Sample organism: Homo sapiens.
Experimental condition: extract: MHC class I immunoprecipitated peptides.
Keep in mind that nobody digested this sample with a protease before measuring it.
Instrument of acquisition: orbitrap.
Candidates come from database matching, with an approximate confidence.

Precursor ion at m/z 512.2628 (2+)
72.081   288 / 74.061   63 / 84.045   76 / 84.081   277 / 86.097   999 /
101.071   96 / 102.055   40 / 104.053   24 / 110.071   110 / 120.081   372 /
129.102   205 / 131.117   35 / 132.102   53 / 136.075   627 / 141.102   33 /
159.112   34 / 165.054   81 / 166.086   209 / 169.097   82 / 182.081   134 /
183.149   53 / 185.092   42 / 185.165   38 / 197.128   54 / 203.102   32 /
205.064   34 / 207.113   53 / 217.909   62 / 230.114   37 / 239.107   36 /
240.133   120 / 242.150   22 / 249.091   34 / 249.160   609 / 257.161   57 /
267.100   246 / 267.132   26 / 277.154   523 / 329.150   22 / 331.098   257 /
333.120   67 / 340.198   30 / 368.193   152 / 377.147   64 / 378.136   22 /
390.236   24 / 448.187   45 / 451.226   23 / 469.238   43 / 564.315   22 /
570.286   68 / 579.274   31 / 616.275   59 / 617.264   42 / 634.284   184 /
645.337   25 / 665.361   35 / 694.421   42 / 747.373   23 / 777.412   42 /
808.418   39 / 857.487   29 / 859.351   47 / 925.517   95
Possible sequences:
* IYLPAAQTM[Oxidation] [0.90]
Modifications: oxidation on M9 | Molecular formula: C46H74N10O14S | Precursor error: +0.4 ppm | Backbone bonds with an ion: 3 of 8 | Observed mass: 1022.511 Da | Residues the ladder does not order: I1-Y2, P4-Q7, T8-M9
Assignments:
74.061 → immonium T
84.045 → immonium Q-17
86.097 → immonium L/I
101.071 → immonium Q
102.055 → y1-64
104.053 → immonium M
136.075 → immonium Y
141.102 → int PA-28
169.097 → int PA
203.102 → y2-64
230.114 → int QT
240.133 → int PAA
249.091 → y2-18
249.160 → a2
267.100 → y2
277.154 → b2
368.193 → int PAAQ
377.147 → y3-18
378.136 → y3-17
390.236 → b3
448.187 → y4-18
469.238 → int PAAQT
570.286 → y6-64
616.275 → y6-18
617.264 → y6-17
634.284 → y6
747.373 → y7